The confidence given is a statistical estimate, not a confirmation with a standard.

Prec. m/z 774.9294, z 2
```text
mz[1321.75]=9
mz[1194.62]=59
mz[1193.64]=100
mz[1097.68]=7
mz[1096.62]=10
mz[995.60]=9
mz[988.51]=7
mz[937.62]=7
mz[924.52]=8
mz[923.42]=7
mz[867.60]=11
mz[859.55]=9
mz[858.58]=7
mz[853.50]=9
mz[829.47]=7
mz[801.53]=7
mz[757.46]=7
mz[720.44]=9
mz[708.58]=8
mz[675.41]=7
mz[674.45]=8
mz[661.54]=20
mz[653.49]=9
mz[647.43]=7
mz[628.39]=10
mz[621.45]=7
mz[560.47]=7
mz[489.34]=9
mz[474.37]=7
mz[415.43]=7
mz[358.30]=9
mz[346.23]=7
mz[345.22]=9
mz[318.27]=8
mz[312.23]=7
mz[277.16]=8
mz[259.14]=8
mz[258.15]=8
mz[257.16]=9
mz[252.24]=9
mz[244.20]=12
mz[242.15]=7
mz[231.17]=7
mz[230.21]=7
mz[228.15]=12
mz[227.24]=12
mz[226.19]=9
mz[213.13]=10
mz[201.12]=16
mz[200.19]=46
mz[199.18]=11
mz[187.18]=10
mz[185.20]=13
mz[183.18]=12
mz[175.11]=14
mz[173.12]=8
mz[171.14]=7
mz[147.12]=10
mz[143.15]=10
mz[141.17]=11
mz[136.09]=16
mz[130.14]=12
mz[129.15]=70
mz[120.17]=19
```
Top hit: NIKPTQFVFEGIR (confidence 0.99)
Mods: none | Calculated monoisotopic mass: 1547.8460 Da | Precursor error: -1.1 ppm | Matched intensity: 45% | Bonds covered: 10 of 12 | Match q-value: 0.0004 | Protein's organism: Exaiptasia diaphana | Precursor neutral mass: 1547.844 Da
Peaks accounted for: {"120.17": "immonium F", "175.11": "y1+", "200.19": "a2+", "228.15": "b2+", "345.22": "y3+", "415.43": "b7++", "474.37": "y4+", "489.34": "y8-H2O++", "621.45": "y5+", "661.54": "y11++", "720.44": "y6+", "801.53": "a7+", "829.47": "b7+", "867.60": "y7+", "995.60": "y8+", "1096.62": "y9+", "1097.68": "y9+ isotope", "1193.64": "y10+", "1194.62": "y10+ isotope", "1321.75": "y11+"}

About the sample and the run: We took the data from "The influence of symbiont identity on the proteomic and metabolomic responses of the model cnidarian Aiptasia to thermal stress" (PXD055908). Taxon: Exaiptasia diaphana. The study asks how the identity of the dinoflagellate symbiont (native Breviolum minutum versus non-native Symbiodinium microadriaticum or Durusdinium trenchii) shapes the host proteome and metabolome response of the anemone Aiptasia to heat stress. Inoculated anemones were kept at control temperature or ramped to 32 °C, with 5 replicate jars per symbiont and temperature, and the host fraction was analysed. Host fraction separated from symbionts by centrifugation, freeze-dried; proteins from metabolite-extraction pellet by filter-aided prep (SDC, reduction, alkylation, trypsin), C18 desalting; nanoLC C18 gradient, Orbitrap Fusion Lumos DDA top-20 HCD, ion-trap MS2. Sample details: material: host tissue fraction (symbionts removed). Digestion of the proteins employed trypsin. Spectra were acquired by HCD fragmentation; the instrument was Orbitrap Fusion Lumos. MS2 resolution: low (0.5 m/z tolerance).